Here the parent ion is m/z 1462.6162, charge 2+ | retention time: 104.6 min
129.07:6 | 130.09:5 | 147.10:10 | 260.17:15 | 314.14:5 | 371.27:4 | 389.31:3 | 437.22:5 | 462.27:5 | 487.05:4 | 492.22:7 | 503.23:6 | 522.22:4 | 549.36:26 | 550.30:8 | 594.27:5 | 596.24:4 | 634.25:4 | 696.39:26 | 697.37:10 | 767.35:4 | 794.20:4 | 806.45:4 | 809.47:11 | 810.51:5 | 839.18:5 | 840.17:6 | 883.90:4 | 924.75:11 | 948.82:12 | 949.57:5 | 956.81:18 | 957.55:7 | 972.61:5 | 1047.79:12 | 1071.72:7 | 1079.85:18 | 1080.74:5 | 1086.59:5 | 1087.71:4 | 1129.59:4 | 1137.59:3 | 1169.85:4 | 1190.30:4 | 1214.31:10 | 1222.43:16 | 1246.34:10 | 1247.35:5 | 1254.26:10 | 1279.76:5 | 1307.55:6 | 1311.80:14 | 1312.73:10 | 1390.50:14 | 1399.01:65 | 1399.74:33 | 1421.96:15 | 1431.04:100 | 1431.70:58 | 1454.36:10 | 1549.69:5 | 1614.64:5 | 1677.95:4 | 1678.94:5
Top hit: [Acetyl]-M[Oxidation]EDSMDM[Oxidation]DMSPLRPQNYLFGCELK
Estimated confidence: 0.40
Other contenders: [Acetyl]-M[Oxidation]EDSMDMDM[Oxidation]SPLRPQNYLFGCELK [0.35]; [Acetyl]-MEDSM[Oxidation]DMDM[Oxidation]SPLRPQNYLFGCELK [0.10]; [Acetyl]-MEDSM[Oxidation]DM[Oxidation]DMSPLRPQNYLFGCELK [0.10]
Species: Homo sapiens; Neutral mass: 2923.218 Da
Assigned peaks (first sequence): 147.10 y(1), 260.17 y(2), 389.31 y(3), 492.22 y(4), 549.36 y(5), 696.39 y(6), 809.47 y(7), 972.61 y(8), 1086.59 y(9), 1311.80 y(11), 1677.95 y(14), 948.82 y(16)++, 1079.85 y(18)++, 1246.34 y(21)++, 767.35 b(6), 129.07 y(1)-H2O, 371.27 y(3)-H2O, 503.23 b(4)-H2O, 634.25 b(5)-H2O, 550.30 y(5) iso1, 697.37 y(6) iso1, 810.51 y(7) iso1, 1087.71 y(9) iso1, 1312.73 y(11) iso1, 1678.94 y(14) iso1

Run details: The sample was taken from Homo sapiens. Experimental condition: strain: HEK293T; material: cells; extract: GFP-Trap immunoprecipitate, on-bead tryptic digest. Digestion enzyme: trypsin. Spectra were recorded on Orbitrap Fusion using HCD fragmentation. Fragments were measured at unit resolution, so match them within 0.5 m/z.